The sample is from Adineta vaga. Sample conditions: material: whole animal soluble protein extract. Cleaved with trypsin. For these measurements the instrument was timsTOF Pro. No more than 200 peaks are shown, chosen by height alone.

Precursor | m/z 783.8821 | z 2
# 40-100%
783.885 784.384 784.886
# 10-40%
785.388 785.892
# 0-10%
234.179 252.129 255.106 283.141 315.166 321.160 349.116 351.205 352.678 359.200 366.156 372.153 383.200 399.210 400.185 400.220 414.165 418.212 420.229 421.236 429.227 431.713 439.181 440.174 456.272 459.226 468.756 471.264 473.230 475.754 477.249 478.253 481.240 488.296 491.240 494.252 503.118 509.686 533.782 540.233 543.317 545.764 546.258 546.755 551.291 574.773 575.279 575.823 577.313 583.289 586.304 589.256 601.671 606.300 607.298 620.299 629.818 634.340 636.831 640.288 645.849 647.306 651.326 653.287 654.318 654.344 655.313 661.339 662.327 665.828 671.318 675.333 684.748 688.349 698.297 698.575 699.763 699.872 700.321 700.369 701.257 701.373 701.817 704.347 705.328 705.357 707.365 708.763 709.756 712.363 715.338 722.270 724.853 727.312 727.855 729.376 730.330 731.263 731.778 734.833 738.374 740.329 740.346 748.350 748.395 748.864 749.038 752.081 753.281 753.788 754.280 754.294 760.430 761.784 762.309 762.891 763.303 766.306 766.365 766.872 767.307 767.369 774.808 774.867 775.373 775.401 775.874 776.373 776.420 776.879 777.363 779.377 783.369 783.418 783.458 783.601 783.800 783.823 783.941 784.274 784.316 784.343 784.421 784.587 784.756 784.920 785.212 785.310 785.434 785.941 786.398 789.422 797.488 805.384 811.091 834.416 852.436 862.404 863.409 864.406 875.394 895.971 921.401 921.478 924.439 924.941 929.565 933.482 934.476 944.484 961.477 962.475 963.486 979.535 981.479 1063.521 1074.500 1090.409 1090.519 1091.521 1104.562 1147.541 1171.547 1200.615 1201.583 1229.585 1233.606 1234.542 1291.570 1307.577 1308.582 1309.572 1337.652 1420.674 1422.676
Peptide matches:
1. NISRDEFVEGC[Carbamidomethyl]LK (0.99)
Modified residues: carbamidomethylation on C11; Elemental formula: C66H107N19O23S; Monoisotopic mass: 1565.7508 Da; Precursor error: -0.7 ppm; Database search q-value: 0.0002; Precursor neutral mass: 1565.750 Da; Residues whose order the peaks leave open: N1-S3
Labelled peaks: 783.885: precursor^2+; 961.477: b8; 1090.519: b9; 477.249: y4; 1091.521: b9 isotope; 715.338: b6; 606.300: y5; 862.404: b7; 962.475: b8 isotope; 775.373: precursor-NH3^2+; 705.357: y6; 420.229: y3; 774.867: precursor-H2O^2+; 698.297: b6-NH3; 545.764: b9^2+; 481.240: b8^2+; 1307.577: b11; 775.874: precursor-NH3^2+ isotope; 607.298: y5 isotope; 863.409: b7 isotope; 933.482: a8; 852.436: y7; 963.486: b8 2nd isotope; 1147.541: b10; 315.166: b3; 586.304: b5; 864.406: b7 2nd isotope; 431.713: b7^2+; 478.253: y4 isotope; 1308.582: b11 isotope; 418.212: y7-NH3^2+; 981.479: y8; 834.416: y7-H2O; 471.264: b4; 421.236: y3 isotope; 589.256: y5-NH3; 540.233: y9-NH3^2+; 701.817: b12-H2O^2+; 688.349: y6-NH3; 491.240: y8^2+; 1420.674: b12